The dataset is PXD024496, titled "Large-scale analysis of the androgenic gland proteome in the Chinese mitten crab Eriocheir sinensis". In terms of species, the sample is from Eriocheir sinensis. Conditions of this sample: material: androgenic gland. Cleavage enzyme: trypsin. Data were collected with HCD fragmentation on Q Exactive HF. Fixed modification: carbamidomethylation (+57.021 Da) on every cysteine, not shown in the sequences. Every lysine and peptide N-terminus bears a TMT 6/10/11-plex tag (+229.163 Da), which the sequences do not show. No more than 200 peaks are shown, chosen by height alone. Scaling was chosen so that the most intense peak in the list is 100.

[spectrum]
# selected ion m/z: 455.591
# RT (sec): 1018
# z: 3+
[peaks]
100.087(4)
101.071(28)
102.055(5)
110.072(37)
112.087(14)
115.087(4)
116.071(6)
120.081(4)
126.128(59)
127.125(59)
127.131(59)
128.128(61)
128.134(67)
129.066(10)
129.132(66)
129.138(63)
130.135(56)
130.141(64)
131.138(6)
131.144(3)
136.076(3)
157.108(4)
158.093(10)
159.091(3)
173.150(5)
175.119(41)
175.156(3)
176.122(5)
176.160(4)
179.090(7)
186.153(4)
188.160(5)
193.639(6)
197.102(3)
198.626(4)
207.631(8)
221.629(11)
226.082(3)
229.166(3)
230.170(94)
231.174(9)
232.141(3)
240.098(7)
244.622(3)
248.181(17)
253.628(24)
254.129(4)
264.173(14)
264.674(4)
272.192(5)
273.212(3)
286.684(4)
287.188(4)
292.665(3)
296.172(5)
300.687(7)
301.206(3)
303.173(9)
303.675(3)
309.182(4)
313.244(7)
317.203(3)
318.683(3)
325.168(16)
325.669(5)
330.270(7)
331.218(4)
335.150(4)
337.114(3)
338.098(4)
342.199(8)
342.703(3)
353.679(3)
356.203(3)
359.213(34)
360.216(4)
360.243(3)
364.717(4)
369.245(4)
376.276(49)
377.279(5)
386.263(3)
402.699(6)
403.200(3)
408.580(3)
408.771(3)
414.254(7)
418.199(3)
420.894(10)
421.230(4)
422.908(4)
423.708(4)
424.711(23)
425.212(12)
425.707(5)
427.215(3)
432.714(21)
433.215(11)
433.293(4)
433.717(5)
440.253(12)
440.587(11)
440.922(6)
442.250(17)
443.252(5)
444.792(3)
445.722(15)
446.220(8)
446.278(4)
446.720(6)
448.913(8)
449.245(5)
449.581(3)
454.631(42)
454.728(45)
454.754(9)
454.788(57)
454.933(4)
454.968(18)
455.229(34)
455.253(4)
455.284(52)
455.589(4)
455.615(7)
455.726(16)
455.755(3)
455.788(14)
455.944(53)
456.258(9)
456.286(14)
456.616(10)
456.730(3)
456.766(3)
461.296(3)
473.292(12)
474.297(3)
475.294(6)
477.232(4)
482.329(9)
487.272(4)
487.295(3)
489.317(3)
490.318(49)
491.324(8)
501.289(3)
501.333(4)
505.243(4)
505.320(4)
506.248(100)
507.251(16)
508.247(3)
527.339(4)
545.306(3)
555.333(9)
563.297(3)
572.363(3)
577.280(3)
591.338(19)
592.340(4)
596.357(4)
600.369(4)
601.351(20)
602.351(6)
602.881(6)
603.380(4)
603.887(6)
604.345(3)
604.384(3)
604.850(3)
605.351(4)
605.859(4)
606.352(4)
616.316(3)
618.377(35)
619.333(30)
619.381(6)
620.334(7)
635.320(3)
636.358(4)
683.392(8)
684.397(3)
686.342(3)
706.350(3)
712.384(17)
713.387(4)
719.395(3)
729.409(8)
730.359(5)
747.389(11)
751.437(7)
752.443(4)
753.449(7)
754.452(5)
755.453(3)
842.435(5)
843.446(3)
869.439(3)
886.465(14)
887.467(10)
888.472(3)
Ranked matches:
  EM(+15.99)LQQNK (almost certain, 99%)
Chemical formula: C52[13C]8H103N13[15N]2O18S
Neutral mass: 1363.751 Da
Identified fragments: y1 376.28 | y2 490.32 | y3 618.38 | b1 359.21 | b2 506.25 | b3 619.33 | b4 747.39 | y2-NH3 473.29 | y3-H2O 600.37 | y3-NH3 601.35 | y4-NH3 729.41 | b2-CH4SO 442.25 | b3-CH4SO 555.33 | b4-CH4SO 683.39 | b4-NH3 730.36 | a1 331.22 | a3 591.34 | a4 719.40 | precursor^3+ 455.59 | immonium Q 101.07 | immonium E 102.06 | intact tag 230.17 | reporter 126.13 | reporter 127.13 | reporter 127.13 | reporter 128.13 | reporter 128.13 | reporter 129.13 | reporter 129.14 | reporter 130.14 | reporter 130.14 | reporter 131.14 | reporter 131.14 | intact tag 13C 231.17 | b1 13C 360.22 | y1 13C 377.28 | b2-CH4SO 13C 443.25 | y2-NH3 13C 474.30 | y2 13C 491.32 | b2 13C 507.25 | a3 13C 592.34 | y3-NH3 13C 602.35 | y3 13C 619.38 | b3 13C 620.33 | b4-CH4SO 13C 684.40